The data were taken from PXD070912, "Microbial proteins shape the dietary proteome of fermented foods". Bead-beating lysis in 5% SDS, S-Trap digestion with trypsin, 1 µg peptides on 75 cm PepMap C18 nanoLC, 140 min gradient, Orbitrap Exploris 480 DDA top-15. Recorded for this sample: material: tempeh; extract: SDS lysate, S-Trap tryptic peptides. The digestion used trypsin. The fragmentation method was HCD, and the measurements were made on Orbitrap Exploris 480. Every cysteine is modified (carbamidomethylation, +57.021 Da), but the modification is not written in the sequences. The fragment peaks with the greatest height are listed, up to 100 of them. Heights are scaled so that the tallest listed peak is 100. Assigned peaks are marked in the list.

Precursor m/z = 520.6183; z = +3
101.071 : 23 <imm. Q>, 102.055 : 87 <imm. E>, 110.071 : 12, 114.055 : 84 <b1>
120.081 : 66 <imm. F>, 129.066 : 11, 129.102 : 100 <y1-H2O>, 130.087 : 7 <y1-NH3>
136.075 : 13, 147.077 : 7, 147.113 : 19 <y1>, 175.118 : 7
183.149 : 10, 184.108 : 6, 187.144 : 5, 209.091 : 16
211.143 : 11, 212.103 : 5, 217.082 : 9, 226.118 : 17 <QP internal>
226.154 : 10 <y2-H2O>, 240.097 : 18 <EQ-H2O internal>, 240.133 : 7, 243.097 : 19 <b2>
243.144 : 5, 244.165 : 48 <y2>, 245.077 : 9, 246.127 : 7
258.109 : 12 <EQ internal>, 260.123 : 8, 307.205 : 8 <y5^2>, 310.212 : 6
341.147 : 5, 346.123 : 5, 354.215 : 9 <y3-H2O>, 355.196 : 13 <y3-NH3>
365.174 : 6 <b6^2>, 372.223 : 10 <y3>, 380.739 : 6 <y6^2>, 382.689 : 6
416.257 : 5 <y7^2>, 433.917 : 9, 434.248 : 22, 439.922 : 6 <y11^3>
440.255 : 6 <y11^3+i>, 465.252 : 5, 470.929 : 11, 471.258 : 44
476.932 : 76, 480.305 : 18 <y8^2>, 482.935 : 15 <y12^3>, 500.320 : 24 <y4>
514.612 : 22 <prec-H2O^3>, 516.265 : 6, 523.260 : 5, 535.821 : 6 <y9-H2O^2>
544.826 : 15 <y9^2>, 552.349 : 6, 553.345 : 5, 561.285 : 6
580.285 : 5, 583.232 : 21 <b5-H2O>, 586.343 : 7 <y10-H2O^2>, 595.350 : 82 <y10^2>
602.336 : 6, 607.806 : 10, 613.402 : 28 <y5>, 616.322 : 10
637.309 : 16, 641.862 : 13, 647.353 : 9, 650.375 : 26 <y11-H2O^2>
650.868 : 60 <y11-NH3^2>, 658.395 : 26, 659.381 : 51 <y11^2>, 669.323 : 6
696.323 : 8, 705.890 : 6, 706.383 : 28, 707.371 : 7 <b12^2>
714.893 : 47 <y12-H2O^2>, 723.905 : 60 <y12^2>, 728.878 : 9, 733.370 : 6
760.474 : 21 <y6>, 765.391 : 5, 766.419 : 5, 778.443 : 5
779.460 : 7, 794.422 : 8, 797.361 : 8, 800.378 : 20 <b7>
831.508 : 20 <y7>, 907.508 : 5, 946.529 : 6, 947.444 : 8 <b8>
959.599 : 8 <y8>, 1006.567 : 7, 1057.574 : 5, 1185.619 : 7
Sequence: [Acetyl]-AEQTEKAFLKQPK
Posterior probability: 0.99
Modifications: acetylation on the N-terminus
Formula: C70H114N18O22
Share of listed intensity explained: 66%
Bonds covered: 12 of 12
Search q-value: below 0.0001